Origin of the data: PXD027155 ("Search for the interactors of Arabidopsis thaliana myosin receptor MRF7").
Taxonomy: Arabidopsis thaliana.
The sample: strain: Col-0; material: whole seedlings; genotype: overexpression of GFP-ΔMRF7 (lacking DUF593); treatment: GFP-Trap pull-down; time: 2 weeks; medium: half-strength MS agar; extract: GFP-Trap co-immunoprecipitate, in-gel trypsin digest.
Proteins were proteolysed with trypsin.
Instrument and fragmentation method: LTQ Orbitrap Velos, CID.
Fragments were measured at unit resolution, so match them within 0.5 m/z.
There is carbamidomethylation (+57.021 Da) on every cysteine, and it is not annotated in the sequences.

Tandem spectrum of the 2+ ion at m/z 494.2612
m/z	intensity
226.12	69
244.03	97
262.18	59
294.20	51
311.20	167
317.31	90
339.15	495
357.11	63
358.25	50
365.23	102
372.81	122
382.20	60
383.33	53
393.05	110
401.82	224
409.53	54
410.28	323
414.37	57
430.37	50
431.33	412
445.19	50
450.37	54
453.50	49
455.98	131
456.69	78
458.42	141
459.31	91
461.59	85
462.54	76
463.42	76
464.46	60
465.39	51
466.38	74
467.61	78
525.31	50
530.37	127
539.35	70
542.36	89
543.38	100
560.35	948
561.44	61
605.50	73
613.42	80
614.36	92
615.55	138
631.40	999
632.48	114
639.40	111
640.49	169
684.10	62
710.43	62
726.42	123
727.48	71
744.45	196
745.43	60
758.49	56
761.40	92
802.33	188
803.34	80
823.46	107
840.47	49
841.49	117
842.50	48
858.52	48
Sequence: ENLAENGIK
Conf.: near certain, 99%
Calculated mass: 986.5033 Da | Matched intensity: 59% | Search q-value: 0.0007 | Observed mass: 986.508 Da | Residues the ladder does not order: G7-I8
Fragment assignments: b2-H2O = 226.12, b2 = 244.03, y3 = 317.31, b3-H2O = 339.15, y7 2+ = 372.81, b4-H2O = 410.28, y4-NH3 = 414.37, y4 = 431.33, b5-H2O = 539.35, y5-H2O = 542.36, y5 = 560.35, y5 isotope = 561.44, y6-H2O = 613.42, y6-NH3 = 614.36, y6 = 631.40, y6 isotope = 632.48, b7-H2O = 710.43, y7-H2O = 726.42, y7 = 744.45, y7 isotope = 745.43, b8-H2O = 823.46, y8-H2O = 840.47, b8 = 841.49, b8 isotope = 842.50, y8 = 858.52